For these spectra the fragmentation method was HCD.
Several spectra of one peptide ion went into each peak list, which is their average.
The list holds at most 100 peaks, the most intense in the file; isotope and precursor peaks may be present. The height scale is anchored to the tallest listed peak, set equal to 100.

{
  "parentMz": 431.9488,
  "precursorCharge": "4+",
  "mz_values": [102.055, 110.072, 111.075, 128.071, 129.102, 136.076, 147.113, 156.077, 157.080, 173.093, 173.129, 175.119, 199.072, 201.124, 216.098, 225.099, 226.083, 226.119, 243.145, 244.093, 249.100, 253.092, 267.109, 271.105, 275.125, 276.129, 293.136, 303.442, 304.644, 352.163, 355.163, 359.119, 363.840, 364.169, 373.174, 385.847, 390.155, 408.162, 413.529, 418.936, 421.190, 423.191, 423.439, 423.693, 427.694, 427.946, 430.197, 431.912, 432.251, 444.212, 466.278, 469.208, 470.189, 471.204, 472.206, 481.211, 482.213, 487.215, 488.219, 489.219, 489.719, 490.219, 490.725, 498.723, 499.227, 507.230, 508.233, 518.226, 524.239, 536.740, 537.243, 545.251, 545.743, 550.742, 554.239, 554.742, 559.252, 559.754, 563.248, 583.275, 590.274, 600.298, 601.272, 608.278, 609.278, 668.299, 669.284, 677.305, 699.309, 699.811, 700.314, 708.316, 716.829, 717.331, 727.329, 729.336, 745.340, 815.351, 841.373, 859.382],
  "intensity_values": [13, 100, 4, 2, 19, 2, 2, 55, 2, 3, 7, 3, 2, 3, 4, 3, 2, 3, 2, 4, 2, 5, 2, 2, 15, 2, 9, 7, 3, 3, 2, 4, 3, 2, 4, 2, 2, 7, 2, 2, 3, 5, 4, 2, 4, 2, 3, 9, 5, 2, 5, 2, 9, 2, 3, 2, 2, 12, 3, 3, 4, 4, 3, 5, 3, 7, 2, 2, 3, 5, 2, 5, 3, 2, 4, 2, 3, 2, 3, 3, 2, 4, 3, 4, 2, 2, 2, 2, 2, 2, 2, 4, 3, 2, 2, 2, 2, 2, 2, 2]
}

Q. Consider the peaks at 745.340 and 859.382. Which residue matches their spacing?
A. A gap of 114.042 fits asparagine (N), residue mass 114.043.

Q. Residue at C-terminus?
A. Histidine, H.

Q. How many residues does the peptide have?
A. A total of 14 residues.

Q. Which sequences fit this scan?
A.
1) KNEDIEHNHTVDHH	confident, 99%

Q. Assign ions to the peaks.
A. 156.077 = y1, 293.136 = y2, 408.162 = y3, 507.230 = y4, 608.278 = y5, 304.644 = y5^2, 745.340 = y6, 373.174 = y6^2, 859.382 = y7, 430.197 = y7^2, 498.723 = y8^2, 563.248 = y9^2, 413.529 = y10^3, 677.305 = y11^2, 243.145 = b2, 487.215 = b4, 600.298 = b5, 729.336 = b6, 559.252 = b9^2, 716.829 = b12^2, 275.125 = y2-H2O, 390.155 = y3-H2O, 489.219 = y4-H2O, 590.274 = y5-H2O, 727.329 = y6-H2O, 364.169 = y6-H2O^2, 841.373 = y7-H2O, 421.190 = y7-H2O^2, 489.719 = y8-H2O^2, 554.239 = y9-H2O^2, 668.299 = y11-H2O^2, 226.119 = b2-NH3, 355.163 = b3-NH3, 469.208 = b4-H2O, 470.189 = b4-NH3, 583.275 = b5-NH3, 550.742 = b9-NH3^2, 601.272 = b10-NH3^2, 708.316 = b12-NH3^2, 427.694 = prec-NH3^4, 173.129 = int. TV-CO, 201.124 = int. TV, 216.098 = int. NE-CO, 225.099 = int. DH-CO, 226.083 = int. NE-H2O, 244.093 = int. NE, 249.100 = int. EH-H2O, 253.092 = int. DH, 267.109 = int. EH, 352.163 = int. VDH, 359.119 = int. NED, 472.206 = int. NEDI, 490.219 = int. HNHT, 102.055 = E immonium, 110.072 = H immonium, 111.075 = H immonium 13C, 157.080 = y1 13C, 276.129 = y2-H2O 13C, 427.946 = prec-NH3^4 13C, 488.219 = b4 13C, 499.227 = y8^2 13C, 508.233 = y4 13C, 554.742 = y9-H2O^2 13C, 559.754 = b9^2 13C, 609.278 = y5 13C, 717.331 = b12^2 13C

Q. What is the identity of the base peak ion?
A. m/z 110.072 represents H immonium, namely the immonium ion of histidine.